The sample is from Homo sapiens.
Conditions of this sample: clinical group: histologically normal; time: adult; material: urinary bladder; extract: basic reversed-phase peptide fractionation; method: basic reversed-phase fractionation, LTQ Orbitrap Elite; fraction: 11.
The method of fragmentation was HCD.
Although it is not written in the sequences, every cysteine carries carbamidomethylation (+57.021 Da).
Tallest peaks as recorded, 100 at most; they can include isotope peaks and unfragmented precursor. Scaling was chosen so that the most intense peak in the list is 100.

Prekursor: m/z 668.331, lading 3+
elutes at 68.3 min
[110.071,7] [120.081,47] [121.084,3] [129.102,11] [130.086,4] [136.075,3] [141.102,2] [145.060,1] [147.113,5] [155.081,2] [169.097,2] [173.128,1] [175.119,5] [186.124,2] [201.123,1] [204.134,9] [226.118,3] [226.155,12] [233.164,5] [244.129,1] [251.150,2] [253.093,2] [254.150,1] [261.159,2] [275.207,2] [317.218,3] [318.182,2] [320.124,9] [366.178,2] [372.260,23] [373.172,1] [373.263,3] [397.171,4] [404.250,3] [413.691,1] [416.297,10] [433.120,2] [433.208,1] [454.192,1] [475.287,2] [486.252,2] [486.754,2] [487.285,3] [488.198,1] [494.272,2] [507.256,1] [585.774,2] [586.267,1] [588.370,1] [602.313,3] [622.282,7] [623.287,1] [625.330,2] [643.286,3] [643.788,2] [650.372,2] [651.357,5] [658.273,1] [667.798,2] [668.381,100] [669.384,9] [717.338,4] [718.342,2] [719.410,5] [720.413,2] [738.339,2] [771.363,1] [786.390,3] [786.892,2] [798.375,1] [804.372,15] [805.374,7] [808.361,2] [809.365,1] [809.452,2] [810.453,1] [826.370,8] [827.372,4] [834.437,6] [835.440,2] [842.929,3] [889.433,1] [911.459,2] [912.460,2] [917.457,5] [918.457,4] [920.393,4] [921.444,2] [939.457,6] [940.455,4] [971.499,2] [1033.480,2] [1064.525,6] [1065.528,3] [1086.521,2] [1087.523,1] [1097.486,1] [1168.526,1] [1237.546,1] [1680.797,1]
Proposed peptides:
#1 PAGPPSDFGLFLSDDDPKK | very high, 99%
Elemental formula: C91H135N21O30 | Matched intensity: 51% | From protein: Talin-1 (TLN1, Q9Y490) | Position in protein: 40-58 | Precursor neutral mass: 2001.971 Da | Order taken from the database: P1-A2, P5-S6, F8-G9
Fragment annotation:
120.08	immonium F
121.08	immonium F 13C
129.10	y1-H2O
130.09	y1-NH3
141.10	a2
147.11	y1
155.08	int(GP)
169.10	b2
173.13	int(LS-CO)
201.12	int(LS)
226.12	b3
226.16	int(PK)
233.16	int(LF-CO)
261.16	int(LF)
275.21	y2
318.18	int(FGL)
320.12	int(DFG)
372.26	y3
373.26	y3 13C
397.17	int(PPSD)
433.12	int(SDDD)
433.21	int(DFGL)
487.29	y4
507.26	b6
602.31	y5
622.28	b7
623.29	b7 13C
717.34	y6
718.34	y6 13C
798.38	a9
804.37	y7
805.37	y7 13C
808.36	b9-H2O
809.37	b9-H2O 13C
826.37	b9
827.37	b9 13C
889.43	y16^2
911.46	a10
912.46	a10 13C
917.46	y8
918.46	y8 13C
921.44	b10-H2O
939.46	b10
940.46	b10 13C
1064.53	y9
1065.53	y9 13C
1086.52	b11
1087.52	b11 13C
1680.80	y15